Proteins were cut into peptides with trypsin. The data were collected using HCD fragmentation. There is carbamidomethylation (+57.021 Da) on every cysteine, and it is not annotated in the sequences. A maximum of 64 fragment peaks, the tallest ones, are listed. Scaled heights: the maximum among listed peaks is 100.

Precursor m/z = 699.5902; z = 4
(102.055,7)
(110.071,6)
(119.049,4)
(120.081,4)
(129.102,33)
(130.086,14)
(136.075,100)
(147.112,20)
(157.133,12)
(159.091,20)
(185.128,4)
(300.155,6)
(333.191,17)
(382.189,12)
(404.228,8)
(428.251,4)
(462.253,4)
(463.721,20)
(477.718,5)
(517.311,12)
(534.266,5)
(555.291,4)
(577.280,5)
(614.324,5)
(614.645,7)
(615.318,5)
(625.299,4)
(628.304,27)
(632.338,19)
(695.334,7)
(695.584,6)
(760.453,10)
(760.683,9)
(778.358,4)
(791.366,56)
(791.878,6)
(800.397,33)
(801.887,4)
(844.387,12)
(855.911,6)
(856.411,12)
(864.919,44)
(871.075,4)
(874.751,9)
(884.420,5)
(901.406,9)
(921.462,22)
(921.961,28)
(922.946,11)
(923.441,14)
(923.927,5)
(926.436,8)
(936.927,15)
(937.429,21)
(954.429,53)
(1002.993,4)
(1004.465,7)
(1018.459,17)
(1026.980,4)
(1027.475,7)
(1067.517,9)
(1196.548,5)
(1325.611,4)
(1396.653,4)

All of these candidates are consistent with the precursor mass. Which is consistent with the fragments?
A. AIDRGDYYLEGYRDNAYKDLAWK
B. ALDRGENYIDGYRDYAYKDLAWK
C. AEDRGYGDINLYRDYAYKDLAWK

Choice A (AIDRGDYYLEGYRDNAYKDLAWK).

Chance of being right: 0.99
Peak annotations: [(102.055, "imm E"), (129.102, "y(1)-H2O"), (130.086, "y(1)-NH3"), (136.075, "imm Y"), (147.112, "y(1)"), (157.133, "a(2)"), (159.091, "imm W"), (185.128, "b(2)"), (300.155, "b(3)"), (333.191, "y(2)"), (404.228, "y(3)"), (428.251, "internal KDLA"), (462.253, "y(7)^2"), (477.718, "b(8)^2"), (517.311, "y(4)"), (614.324, "y(5)-H2O"), (614.645, "y(15)^3"), (615.318, "y(5)-NH3"), (628.304, "b(6)"), (632.338, "y(5)"), (695.334, "precursor-NH3^4"), (695.584, "precursor-NH3^4 iso1"), (778.358, "b(13)-NH3^2"), (791.366, "b(7)"), (791.878, "y(13)-NH3^2"), (800.397, "y(13)^2"), (844.387, "b(14)^2"), (855.911, "y(14)-H2O^2"), (856.411, "y(14)-NH3^2"), (864.919, "y(14)^2"), (871.075, "y(21)^3"), (901.406, "b(15)^2"), (921.462, "y(15)^2"), (921.961, "y(15)^2 iso1"), (926.436, "a(8)"), (936.927, "b(16)^2"), (937.429, "b(16)^2 iso1"), (954.429, "b(8)"), (1002.993, "y(16)^2"), (1018.459, "b(17)^2"), (1067.517, "b(9)"), (1196.548, "b(10)")]